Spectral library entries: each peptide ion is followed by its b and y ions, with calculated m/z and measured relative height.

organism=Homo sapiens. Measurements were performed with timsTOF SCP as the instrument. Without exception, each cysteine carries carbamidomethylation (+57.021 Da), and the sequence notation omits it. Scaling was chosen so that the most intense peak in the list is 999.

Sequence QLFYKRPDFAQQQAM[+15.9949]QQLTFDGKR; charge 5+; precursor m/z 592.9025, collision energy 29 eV
242.150	230	b2+
303.214	453	y2+
311.669	826	y5++
360.235	187	y3+
389.218	309	b3+
475.262	560	y4+
546.793	941	y9++
552.282	431	b4+
620.311	395	y10++
622.331	496	y5+
633.835	999	b10++
655.830	676	y11++
697.864	359	b11++
723.378	280	y6+
761.894	496	b12++
825.923	309	b13++
836.462	424	y7+
836.478	251	b6+

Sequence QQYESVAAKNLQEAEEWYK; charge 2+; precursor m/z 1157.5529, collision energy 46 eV
310.176	999	y2+
420.188	565	b3+
496.255	463	y3+
549.230	637	b4+
625.298	811	y4+
636.262	319	b5+
735.331	680	b6+
806.368	709	b7+
825.378	319	y6+
954.420	275	y7+
1232.627	362	b11+
1309.606	811	y10+

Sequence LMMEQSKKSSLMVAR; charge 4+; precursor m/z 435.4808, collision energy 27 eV
345.224	968	y3+
376.172	531	b3+
476.265	291	y4+
510.305	999	y9++
553.821	822	y10++
589.349	427	y5+
676.381	448	y6+
682.372	666	y12++
763.413	812	y7+
891.508	219	y8+

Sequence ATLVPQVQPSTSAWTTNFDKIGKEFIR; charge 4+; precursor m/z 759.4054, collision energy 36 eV
286.176	999	b3+
375.219	575	y6++
385.245	869	b4+
431.761	383	y7++
435.271	438	y3+
482.297	356	b5+
495.808	780	y8++
553.322	219	y9++
564.314	150	y4+
610.356	397	b6+
626.856	630	y10++
683.878	424	y11++
692.409	164	y5+
709.424	452	b7+
734.401	431	y12++
749.430	424	y6+
784.925	424	y13++
837.483	397	b8+
862.515	383	y7+
877.965	335	y14++
913.483	493	y15++
956.999	513	y16++
990.609	397	y8+
1007.523	383	y17++
1021.568	150	b10+
1051.039	459	y18++
1099.566	390	y19++
1105.636	294	y9+

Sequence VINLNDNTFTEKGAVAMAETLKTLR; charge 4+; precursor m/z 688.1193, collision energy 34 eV
213.160	579	b2+
288.203	820	y2+
327.203	317	b3+
366.242	448	y6++
389.251	999	y3+
440.287	220	b4+
466.282	875	y8++
517.346	765	y4+
531.802	806	y9++
554.330	496	b5+
567.321	779	y10++
630.430	758	y5+
652.374	152	y12++
680.884	214	y13++
695.354	220	b12++
731.477	282	y6+
744.932	434	y14++
759.383	413	b14++
809.453	434	y15++
859.977	482	y16++
860.520	579	y7+
931.557	400	y8+
933.511	503	y17++
1062.598	262	y9+
1098.570	324	y20++
1133.635	338	y10+
1232.703	83	y11+
1303.740	282	y12+

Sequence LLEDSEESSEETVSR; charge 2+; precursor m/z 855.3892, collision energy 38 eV
227.175	999	b2+
262.151	934	y2+
356.218	691	b3+
361.219	691	y3+
462.267	196	y4+
471.245	691	b4+
558.277	551	b5+
591.310	243	y5+
687.320	635	b6+
720.352	318	y6+
807.384	850	y7+
816.362	187	b7+
894.416	541	y8+
1023.459	420	y9+
1354.560	345	y12+

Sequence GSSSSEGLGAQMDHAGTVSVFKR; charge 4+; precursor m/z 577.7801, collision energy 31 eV
303.214	362	y2+
447.264	464	y8++
450.282	142	y3+
482.782	456	y9++
549.351	260	y4+
608.825	999	y11++
636.383	826	y5+
674.346	71	y12++
735.451	150	y6+
738.375	189	y13++
773.893	440	y14++
802.404	448	y15++
893.520	653	y8+
964.557	527	y9+